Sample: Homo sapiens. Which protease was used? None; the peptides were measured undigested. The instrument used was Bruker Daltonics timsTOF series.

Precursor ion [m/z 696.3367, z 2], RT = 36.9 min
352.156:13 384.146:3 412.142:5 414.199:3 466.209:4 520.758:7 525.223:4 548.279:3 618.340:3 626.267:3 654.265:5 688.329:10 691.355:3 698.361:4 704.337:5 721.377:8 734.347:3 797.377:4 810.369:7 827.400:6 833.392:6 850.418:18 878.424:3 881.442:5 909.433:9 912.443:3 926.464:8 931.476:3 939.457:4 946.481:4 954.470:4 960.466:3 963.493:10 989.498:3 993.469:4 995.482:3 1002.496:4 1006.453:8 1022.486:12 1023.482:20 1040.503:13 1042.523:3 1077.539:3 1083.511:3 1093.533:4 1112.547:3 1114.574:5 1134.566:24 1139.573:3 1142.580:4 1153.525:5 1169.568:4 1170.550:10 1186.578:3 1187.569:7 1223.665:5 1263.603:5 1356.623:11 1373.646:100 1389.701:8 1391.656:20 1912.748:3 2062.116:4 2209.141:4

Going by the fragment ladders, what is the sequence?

The 2+ precursor ion, m/z 696.3367, has neutral mass 1390.659 Da.

y series from the C-terminal end, starting value H2O + H+ (19.018):
y2 352.156: +333.138 = a gap that could be F + W
y3 466.209: +114.053 = N
y5 721.377: +255.168 = a gap that could be R + V
y6 850.418: +129.041 = E
y7 963.493: +113.075 = L/I
y8 1077.539: +114.046 = N
y9 1134.566: +57.027 = G
y10 1263.603: +129.037 = E
Subtract the last y ion from the whole peptide (MH+): 128.06 = Q

Here is the b series, read from the N-terminus and starting from a proton (1.007):
b? 827.400: +826.393 = a stretch that the mass alone does not identify
b? 926.464: +99.064 = V
b? 1040.503: +114.039 = N
b? 1187.569: +147.066 = F
Subtracting water and the last b ion from MH+: 186.09 = W

Between the cleavages of b 827.400 and y 721.377, by the precursor mass: 156.10 = R

Matched peptide: QEGNLERVNFW. Calculated mass: 1390.663 Da. These steps cannot tell L from I.

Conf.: 99%
Matched peaks: 352.16 y2, 412.14 b4-NH3, 414.20 b7 2+, 466.21 y3, 520.76 b9 2+, 525.22 b5-NH3, 654.27 b6-NH3, 704.34 y5-NH3, 721.38 y5, 810.37 b7-NH3, 827.40 b7, 833.39 y6-NH3, 850.42 y6, 909.43 b8-NH3, 926.46 b8, 946.48 y7-NH3, 963.49 y7, 1022.49 b9-H2O, 1023.48 b9-NH3, 1040.50 b9, 1077.54 y8, 1134.57 y9, 1169.57 b10-H2O, 1170.55 b10-NH3, 1187.57 b10, 1263.60 y10, 1391.66 parent